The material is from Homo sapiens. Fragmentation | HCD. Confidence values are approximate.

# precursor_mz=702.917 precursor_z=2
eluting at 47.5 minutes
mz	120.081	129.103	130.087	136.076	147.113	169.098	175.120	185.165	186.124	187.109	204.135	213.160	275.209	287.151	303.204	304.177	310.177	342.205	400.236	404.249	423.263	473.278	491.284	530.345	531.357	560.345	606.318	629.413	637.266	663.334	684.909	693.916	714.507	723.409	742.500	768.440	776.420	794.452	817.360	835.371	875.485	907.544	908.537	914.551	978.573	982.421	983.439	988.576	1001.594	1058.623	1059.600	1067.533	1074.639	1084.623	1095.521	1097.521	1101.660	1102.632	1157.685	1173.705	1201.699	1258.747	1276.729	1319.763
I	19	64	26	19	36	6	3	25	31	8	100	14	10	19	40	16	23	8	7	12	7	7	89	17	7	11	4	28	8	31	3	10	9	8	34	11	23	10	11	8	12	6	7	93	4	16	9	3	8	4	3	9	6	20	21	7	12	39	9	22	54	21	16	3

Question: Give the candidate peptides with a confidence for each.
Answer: FRLIVIGDSTVGK [confident]

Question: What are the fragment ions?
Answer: y1 (147.11), y2 (204.14), y3 (303.20), y4 (404.25), y5 (491.28), y6 (606.32), y7 (663.33), y8 (776.42), y9 (875.49), y10 (988.58), y11 (1101.66), b2 (304.18), b4 (530.35), b5 (629.41), b6 (742.50), b8 (914.55), b9 (1001.59), b10 (1102.63), b11 (1201.70), y1-H2O (129.10), y1-NH3 (130.09), y2-H2O (186.12), y2-NH3 (187.11), y5-H2O (473.28), b2-NH3 (287.15), b3-NH3 (400.24), b10-H2O (1084.62), a6 (714.51), a10 (1074.64), a11 (1173.71), p-H2O++ (693.92), int(IV-CO) (185.17), int(IV) (213.16), imm F (120.08)